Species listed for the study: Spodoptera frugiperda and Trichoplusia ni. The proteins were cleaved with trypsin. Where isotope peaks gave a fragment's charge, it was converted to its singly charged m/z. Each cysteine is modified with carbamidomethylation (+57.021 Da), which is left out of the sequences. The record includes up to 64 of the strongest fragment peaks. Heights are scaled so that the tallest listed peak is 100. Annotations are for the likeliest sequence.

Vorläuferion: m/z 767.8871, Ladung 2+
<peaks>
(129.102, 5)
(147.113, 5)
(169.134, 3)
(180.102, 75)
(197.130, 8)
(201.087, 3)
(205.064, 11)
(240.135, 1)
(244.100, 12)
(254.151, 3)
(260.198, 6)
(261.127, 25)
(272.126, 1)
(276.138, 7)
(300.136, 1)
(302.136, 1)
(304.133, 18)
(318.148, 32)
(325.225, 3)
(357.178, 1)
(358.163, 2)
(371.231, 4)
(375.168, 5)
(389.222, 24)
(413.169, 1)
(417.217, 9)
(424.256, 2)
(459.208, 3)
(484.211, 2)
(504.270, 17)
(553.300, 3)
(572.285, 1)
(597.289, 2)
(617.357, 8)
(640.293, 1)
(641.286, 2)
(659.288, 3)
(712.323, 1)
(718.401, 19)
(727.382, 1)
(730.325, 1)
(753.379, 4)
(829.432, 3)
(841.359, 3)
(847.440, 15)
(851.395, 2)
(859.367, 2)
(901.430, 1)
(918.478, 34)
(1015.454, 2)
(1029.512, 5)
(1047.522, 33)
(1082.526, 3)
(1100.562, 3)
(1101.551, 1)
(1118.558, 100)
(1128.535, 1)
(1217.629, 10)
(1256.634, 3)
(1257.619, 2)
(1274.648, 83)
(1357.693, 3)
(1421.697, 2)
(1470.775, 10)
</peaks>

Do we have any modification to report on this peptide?
Yes, the following: oxidation on M2.

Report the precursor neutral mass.
Taking the proton mass 1.00728 off the m/z and then multiplying by 2 gives 1533.760 Da.

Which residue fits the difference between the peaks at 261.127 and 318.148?
That is a gap of 57.021, so it matches glycine (G) (residue mass 57.021).

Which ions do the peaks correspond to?
147.113,y1
260.198,y2
504.270,y4
617.357,y5
718.401,y6
847.440,y7
918.478,y8
1047.522,y9
1118.558,y10
1217.629,y11
1274.648,y12
1421.697,y13
261.127,b2
318.148,b3
417.217,b4
129.102,y1-H2O
371.231,y3-H2O
829.432,y7-H2O
1029.512,y9-H2O
1256.634,y12-H2O
1257.619,y12-NH3
1357.693,y13-CH4SO
197.130,b2-CH4SO
254.151,b3-CH4SO
300.136,b3-H2O
424.256,b5-CH4SO
553.300,b6-CH4SO
753.379,b8-CH4SO
1128.535,b11-H2O
389.222,a4
201.087,internal-AE
205.064,internal-M[Oxidation]G
272.126,internal-AEA
302.136,internal-AET
304.133,internal-M[Oxidation]GV
357.178,internal-GVAE
358.163,internal-IDE
375.168,internal-M[Oxidation]GVA
459.208,internal-ETID

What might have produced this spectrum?
IM[Oxidation]GVAEAETIDELK
Assignment confidence: confident, 99%

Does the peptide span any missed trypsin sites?
Zero missed sites.

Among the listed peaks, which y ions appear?
y1, y2, y4, y5, y6, y7, y8, y9, y10, y11, y12 and y13.